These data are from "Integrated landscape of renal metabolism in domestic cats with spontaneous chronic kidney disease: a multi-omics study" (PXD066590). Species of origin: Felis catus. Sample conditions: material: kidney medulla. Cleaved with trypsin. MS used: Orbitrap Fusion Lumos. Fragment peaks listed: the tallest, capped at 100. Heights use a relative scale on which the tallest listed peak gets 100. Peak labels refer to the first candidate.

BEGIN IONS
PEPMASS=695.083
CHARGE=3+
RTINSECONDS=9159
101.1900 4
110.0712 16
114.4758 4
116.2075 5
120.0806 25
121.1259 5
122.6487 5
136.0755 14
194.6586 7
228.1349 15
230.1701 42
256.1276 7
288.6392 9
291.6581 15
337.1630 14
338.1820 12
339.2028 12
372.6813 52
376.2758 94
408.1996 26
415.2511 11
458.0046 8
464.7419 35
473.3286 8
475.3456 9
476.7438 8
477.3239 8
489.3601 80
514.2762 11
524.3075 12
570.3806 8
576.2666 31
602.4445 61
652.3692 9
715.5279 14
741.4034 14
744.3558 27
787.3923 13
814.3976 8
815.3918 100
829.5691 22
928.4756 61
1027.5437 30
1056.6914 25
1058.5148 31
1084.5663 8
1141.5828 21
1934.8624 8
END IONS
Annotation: 376.2758 y_1 +K[TMT6plex]; 489.3601 y_2 +L; 602.4445 y_3 +L; 715.5279 y_4 +L; 829.5691 y_5 +N; 1056.6914 y_8 +GGL; 576.2666 b_3 +[TMT6plex]-GEC[Carbamidomethyl]; 744.3558 b_5 +PA; 815.3918 b_6 +A; 928.4756 b_7 +I; 1027.5437 b_8 +V; 1084.5663 b_9 +G; 1141.5828 b_10 +G; 787.3923 a_6; 228.1349 int. LN; 230.1701 intact tag
Call: [TMT6plex]-GEC[Carbamidomethyl]PAAIVGGLNLLLK[TMT6plex]
How sure: firm, 99%
Mods: a TMT 6/10/11-plex tag on the N-terminus, carbamidomethylation on C3 and a TMT 6/10/11-plex tag on K16
Calculated monoisotopic mass: 2082.2277 Da
Share of listed intensity explained: 61%
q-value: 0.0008
Protein match: Fatty acid synthase (FASN, A0ABI7YDG3)
Position in protein: 331-346
Measured neutral mass: 2082.227 Da